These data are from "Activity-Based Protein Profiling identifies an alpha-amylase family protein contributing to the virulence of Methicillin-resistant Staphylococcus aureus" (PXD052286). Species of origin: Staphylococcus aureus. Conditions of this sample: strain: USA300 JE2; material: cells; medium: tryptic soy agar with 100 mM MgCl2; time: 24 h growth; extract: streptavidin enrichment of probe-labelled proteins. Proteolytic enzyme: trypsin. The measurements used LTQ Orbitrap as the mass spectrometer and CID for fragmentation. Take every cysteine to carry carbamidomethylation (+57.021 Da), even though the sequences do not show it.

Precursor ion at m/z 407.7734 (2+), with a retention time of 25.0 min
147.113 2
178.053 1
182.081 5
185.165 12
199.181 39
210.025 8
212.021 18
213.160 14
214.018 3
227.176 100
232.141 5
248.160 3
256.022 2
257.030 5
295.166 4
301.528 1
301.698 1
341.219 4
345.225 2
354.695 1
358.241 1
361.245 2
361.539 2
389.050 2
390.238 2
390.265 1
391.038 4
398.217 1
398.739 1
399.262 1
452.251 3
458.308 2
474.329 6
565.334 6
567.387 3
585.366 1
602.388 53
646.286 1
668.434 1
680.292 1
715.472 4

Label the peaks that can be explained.
y5 602.388, b2 213.160, a2 185.165, y4 474.329, y6 715.472, b3 341.219, y2 248.160, b5 567.387, y3 361.245, y1 147.113, y5-NH3 585.366, y6^2+ 358.241, y5^2+ 301.698, precursor-NH3^2+ 399.262, b6 668.434

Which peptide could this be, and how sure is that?
VLQLITK 99%

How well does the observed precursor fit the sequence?
m/z calculated: 407.7735. Resulting error: -0.2 ppm.

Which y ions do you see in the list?
y1, y2, y3, y4, y5 and y6.

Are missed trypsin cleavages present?
None were missed.